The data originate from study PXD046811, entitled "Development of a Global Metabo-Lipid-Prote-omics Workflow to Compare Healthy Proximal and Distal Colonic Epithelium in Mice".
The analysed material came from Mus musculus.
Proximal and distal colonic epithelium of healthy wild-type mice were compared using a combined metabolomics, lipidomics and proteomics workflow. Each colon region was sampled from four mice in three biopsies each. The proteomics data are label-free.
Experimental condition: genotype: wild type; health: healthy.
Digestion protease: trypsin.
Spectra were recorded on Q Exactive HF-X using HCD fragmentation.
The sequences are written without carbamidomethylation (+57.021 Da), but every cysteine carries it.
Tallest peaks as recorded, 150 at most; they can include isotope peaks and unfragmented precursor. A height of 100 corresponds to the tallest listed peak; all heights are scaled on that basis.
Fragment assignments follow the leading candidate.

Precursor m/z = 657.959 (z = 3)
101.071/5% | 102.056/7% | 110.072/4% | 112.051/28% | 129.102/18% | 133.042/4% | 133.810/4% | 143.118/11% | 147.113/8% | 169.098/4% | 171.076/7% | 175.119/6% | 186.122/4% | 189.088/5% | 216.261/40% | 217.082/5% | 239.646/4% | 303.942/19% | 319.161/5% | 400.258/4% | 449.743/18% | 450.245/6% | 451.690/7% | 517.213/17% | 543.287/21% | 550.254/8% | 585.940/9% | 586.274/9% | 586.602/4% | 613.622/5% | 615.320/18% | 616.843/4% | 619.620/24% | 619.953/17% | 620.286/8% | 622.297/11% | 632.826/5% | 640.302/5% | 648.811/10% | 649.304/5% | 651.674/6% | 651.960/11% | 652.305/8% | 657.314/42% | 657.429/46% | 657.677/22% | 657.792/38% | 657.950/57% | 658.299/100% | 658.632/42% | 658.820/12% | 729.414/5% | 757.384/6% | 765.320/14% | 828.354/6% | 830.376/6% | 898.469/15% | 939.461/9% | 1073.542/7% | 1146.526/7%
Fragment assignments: y1 175.119, y6 765.320, y7^2+ 451.690, y8^2+ 517.213, y14^3+ 585.940, y15^3+ 619.620, b2 217.082, b8 939.461, b11-17^2+ 652.305, a2 189.088, precursor-18^3+ 651.960, immonium E 102.056, immonium H 110.072, immonium C(cam) 133.042, y14^3+ isotope 586.274, y14^3+ 2nd isotope 586.602, y15^3+ isotope 619.953, y15^3+ 2nd isotope 620.286
Possible peptides:
1) DTPPRKEDMHLDDCSR (very likely)
PTMs: only the fixed ones | Theoretical neutral mass: 1970.8575 Da | Taxon: Mus musculus | Precursor neutral mass: 1970.855 Da | Order not shown by the fragments: P3-D8, L11-S15